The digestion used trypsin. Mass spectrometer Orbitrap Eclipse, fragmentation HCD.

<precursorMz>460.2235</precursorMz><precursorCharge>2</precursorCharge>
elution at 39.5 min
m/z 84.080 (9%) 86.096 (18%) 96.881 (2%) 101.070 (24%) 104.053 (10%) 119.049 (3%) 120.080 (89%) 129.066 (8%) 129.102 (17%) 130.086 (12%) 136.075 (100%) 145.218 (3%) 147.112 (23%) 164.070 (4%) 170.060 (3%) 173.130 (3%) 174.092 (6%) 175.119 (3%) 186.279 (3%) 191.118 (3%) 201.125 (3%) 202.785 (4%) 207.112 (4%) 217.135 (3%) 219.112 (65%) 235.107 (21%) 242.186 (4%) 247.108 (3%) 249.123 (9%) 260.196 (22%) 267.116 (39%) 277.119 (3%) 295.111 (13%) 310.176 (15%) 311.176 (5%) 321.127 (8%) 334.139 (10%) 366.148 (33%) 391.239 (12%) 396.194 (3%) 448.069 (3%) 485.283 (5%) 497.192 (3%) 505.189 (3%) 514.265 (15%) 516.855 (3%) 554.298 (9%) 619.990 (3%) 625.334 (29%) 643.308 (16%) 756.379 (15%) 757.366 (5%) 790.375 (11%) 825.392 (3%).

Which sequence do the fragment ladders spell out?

A neutral mass of 918.432 Da follows from the precursor at m/z 460.2235 with charge 2+.

y ions in order from the C-terminus, measured from water plus a proton (19.018):
y1 147.112: +128.094 = K
y2 260.196: +113.084 = L/I
y3 391.239: +131.043 = M
y4 554.298: +163.059 = Y
y5 625.334: +71.036 = A
y6 756.379: +131.045 = M
Taking the last y ion from MH+ leaves 163.06 = Y

b series, N-terminal residue first, counted from a proton (1.007):
b2 295.111: +294.104 = a gap that could be F + M(+15.99), or M + Y
b3 366.148: +71.037 = A

Spectrum assigned to YMAYMLK (calc. 918.434 Da). The mass differences alone cannot distinguish L from I.

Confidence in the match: firm, 99%
Fragment annotation:
imm(Y)	136.075
a2	267.116
b3	366.148
y5	625.334
y1	147.112
y2	260.196
int AY	235.107
imm(L/I)	86.096
y1-H2O	129.102
y6	756.379
b2	295.111
y1-NH3	130.086
y3	391.239
imm(M)	104.053
y4	554.298
imm(K-NH3)	84.080
int AY-CO	207.112
y2-H2O	242.186